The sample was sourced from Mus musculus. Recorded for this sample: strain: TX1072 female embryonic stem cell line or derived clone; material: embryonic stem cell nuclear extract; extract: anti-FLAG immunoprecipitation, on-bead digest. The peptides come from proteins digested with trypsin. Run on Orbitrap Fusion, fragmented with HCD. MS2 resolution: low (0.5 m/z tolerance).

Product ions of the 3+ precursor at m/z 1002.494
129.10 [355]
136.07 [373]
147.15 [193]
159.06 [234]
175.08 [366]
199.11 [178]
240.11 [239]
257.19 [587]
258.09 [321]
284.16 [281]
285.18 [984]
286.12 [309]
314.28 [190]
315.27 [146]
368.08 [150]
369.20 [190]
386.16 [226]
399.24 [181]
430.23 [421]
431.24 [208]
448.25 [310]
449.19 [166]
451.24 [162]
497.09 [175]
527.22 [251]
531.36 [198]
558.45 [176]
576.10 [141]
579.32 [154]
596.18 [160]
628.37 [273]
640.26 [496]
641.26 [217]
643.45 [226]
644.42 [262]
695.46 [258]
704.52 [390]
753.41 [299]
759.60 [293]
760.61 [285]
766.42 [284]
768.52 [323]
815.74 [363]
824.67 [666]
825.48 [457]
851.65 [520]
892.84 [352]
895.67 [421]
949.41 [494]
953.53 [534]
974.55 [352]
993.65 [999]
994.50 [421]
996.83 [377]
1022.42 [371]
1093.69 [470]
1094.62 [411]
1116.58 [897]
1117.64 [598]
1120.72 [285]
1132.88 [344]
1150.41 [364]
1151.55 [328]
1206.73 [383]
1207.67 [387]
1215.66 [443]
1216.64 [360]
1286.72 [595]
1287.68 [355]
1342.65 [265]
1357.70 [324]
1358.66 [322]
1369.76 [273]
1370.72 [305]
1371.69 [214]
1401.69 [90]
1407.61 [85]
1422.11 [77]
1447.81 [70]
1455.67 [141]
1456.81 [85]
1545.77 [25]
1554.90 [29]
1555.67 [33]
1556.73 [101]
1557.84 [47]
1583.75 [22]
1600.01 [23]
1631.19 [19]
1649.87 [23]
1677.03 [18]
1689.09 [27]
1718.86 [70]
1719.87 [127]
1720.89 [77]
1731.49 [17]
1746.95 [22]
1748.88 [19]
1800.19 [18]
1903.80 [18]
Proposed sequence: EAEHEGLQQQQEQLAAVYEALLQDHK
Reliability: high
Molecular formula: C129H201N37O46 | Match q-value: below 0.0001
Fragment matches:
147.15 y1 +K
284.16 y2 +H
399.24 y3 +D
527.22 y4 +Q
753.41 y6 +LL
953.53 y8 +EA
1116.58 y9 +Y
1215.66 y10 +V
1286.72 y11 +A
1357.70 y12 +A
1120.72 y19++
892.84 y23+++
596.18 b5
766.42 b7 +GL
1022.42 b9 +QQ
1150.41 b10 +Q
576.10 b10++
1407.61 b12 +QE
704.52 b12++
768.52 b13++ +Q
1719.87 b15 +LA
129.10 y1-H2O
695.46 b12-H2O++
759.60 b13-H2O++
640.26 y5 or b11++
824.67 y7 or b14++
996.83 precursor-H2O+++
136.07 immonium Y
1117.64 y9 isotope
1151.55 b10 isotope
1216.64 y10 isotope
1287.68 y11 isotope
1358.66 y12 isotope
1720.89 b15 isotope